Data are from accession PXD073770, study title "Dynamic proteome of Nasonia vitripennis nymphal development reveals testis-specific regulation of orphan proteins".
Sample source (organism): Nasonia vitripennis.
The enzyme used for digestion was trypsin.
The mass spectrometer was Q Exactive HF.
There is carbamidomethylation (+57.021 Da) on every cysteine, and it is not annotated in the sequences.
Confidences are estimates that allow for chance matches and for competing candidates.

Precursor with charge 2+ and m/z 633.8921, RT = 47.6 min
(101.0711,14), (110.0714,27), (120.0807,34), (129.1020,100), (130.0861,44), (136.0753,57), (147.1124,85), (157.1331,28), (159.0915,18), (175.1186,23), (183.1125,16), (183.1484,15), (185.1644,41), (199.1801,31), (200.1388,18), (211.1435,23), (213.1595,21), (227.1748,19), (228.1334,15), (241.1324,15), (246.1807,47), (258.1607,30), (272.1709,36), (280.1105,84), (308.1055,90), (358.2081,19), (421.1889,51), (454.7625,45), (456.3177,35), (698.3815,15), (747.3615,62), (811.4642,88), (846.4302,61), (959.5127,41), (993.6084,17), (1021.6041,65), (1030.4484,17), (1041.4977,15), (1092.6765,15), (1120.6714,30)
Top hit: LAREEVLPLVK
ID confidence: 0.99
Modified residues: none
Molecular formula: C58H103N15O16
Mass error: -0.8 ppm
Matched intensity: 41%
Source protein: Short/branched chain specific acyl-CoA dehydrogenase, mitochondrial (A0A7M7G5K5)
Position in protein: 54-64
Protein's organism: Nasonia vitripennis
Precursor neutral mass: 1265.770 Da
Stretches of unproven order: L1-V6
Peak identities: 129.1020 is y1-H2O, 130.0861 is y1-NH3, 147.1124 is y1, 157.1331 is a2, 246.1807 is y2, 454.7625 is b8++, 456.3177 is y4, 698.3815 is b6, 811.4642 is b7, 993.6084 is a9, 1021.6041 is b9, 1092.6765 is a10, 1120.6714 is b10
Likely interfering peptide: CFIVGADNVGSK (2+), giving 308.1055 is b2, 421.1889 is b3, 747.3615 is y8, 846.4302 is y9, 959.5127 is y10